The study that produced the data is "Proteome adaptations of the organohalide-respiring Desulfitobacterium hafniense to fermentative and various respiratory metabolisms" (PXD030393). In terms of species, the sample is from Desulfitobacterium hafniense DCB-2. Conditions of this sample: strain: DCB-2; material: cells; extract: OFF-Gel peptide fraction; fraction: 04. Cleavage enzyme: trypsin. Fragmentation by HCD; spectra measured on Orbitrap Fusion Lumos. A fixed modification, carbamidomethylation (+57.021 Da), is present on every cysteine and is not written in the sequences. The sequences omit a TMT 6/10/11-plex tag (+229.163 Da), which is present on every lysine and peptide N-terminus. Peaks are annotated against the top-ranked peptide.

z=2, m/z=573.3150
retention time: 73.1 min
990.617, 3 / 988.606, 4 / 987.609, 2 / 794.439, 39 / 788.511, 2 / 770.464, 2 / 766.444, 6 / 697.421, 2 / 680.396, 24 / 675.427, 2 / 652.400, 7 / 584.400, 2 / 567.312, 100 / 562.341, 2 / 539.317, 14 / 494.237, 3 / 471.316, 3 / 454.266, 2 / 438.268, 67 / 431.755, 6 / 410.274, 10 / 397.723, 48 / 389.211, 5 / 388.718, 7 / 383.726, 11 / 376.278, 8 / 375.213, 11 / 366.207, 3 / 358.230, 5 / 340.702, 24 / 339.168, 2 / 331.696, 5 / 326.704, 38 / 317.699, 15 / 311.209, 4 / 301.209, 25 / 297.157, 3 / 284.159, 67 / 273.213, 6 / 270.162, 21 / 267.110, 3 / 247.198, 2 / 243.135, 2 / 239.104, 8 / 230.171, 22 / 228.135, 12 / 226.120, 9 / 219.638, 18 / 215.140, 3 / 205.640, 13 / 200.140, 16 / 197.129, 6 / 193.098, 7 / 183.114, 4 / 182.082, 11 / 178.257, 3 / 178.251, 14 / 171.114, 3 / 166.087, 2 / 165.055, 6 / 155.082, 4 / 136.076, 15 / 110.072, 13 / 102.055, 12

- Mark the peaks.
  182.08: y1; 239.10: y2; 301.21: b1; 438.27: b2; 567.31: b3; 680.40: b4; 340.70: b4^2+; 794.44: b5; 397.72: b5^2+; 454.27: b6^2+; 331.70: b4-H2O^2+; 388.72: b5-H2O^2+; 389.21: b5-NH3^2+; 273.21: a1; 410.27: a2; 539.32: a3; 652.40: a4; 766.44: a5; 171.11: int. IG; 200.14: int. IN-CO; 215.14: int. EI-CO; 228.14: int. IN; 243.14: int. EI; 267.11: int. HE; 494.24: int. HEIN; 102.06: immonium E; 110.07: immonium H; 136.08: immonium Y; 230.17: whole tag

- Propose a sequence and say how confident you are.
  1) AHEINIGY (99%)